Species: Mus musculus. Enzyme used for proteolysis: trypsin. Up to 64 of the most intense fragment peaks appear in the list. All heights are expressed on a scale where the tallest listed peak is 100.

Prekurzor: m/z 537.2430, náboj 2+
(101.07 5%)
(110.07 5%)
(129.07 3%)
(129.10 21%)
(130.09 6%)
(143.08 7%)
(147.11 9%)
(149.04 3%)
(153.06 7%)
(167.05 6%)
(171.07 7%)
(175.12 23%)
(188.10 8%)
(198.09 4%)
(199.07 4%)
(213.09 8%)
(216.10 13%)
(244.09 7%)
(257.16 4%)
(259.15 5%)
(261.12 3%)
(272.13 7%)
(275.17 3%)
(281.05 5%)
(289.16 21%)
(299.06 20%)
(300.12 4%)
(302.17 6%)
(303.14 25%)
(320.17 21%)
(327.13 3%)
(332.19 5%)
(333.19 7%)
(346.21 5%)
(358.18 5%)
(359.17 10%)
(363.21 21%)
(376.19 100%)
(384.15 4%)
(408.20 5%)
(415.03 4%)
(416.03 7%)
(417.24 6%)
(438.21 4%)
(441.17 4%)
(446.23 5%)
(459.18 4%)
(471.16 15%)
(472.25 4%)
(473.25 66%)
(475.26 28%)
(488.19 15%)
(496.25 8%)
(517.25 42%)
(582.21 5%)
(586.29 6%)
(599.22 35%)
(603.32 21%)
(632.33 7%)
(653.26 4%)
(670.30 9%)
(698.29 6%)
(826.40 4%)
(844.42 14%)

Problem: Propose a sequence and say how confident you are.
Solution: YRC[+47.9847]QVSNR
Confidence in the match: good

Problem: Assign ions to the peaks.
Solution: 175.12 [y1 +R] | 289.16 [y2 +N] | 376.19 [y3 +S] | 475.26 [y4 +V] | 603.32 [y5 +Q] | 302.17 [y5++] | 320.17 [b2 +YR] | 471.16 [b3 +C[+47.9847]] | 599.22 [b4 +Q] | 698.29 [b5 +V] | 272.13 [y2-NH3] | 358.18 [y3-H2O] | 359.17 [y3-NH3] | 586.29 [y5-NH3] | 303.14 [b2-NH3] | 670.30 [a5] | 101.07 [immonium Q]

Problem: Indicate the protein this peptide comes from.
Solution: Basement membrane-specific heparan sulfate proteoglycan core protein (Hspg2, Q05793), residues 2684 to 2691.

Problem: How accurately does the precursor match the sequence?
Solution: The calculated m/z equals 537.2433; accordingly, the error equals -0.5 ppm.

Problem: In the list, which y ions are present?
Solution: y1, y2, y3, y4 and y5.

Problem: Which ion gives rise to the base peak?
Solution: The identity of the m/z 376.19 peak is y3: the last 3 residues (SNR), charge 1+.